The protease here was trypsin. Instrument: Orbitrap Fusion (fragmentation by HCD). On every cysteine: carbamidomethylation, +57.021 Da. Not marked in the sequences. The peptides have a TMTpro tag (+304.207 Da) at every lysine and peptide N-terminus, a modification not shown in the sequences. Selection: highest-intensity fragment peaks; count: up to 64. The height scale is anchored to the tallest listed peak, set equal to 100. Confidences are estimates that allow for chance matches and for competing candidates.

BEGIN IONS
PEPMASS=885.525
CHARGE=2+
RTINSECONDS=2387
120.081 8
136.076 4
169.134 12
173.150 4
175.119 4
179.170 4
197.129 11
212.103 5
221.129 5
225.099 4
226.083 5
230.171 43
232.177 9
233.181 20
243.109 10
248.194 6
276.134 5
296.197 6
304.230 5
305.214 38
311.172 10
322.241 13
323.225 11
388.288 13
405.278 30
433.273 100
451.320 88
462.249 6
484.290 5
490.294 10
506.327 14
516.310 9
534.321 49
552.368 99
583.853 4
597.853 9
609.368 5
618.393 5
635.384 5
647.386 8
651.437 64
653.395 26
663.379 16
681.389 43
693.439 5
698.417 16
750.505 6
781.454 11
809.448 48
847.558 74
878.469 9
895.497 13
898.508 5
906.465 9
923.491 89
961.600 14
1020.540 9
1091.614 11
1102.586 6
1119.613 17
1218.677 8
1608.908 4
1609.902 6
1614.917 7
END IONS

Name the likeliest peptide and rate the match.
- QTFQNPVVTK (prob. 99%)

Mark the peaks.
451.320 → y1
552.368 → y2
651.437 → y3
750.505 → y4
847.558 → y5
961.600 → y6
433.273 → b1
534.321 → b2
681.389 → b3
809.448 → b4
923.491 → b5
1020.540 → b6
1119.613 → b7
1218.677 → b8
516.310 → b2-H2O
663.379 → b3-H2O
906.465 → b5-NH3
1102.586 → b7-NH3
405.278 → a1
506.327 → a2
653.395 → a3
781.454 → a4
895.497 → a5
1091.614 → a7
169.134 → PV-CO internal
197.129 → PV internal
212.103 → NP internal
243.109 → QN internal
276.134 → FQ internal
296.197 → PVV internal
311.172 → NPV internal
120.081 → imm(F)
305.214 → whole tag

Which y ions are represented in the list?
y1, y2, y3, y4, y5 and y6.

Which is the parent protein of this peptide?
Ring finger protein 113A1 (Rnf113a1, Q5PPN1), residues 265 to 274; number of other genes with the same peptide: 2.

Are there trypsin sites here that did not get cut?
Zero missed sites.

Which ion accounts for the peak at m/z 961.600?
Peak m/z 961.600 -> y6: the last 6 residues (NPVVTK), charge 1+.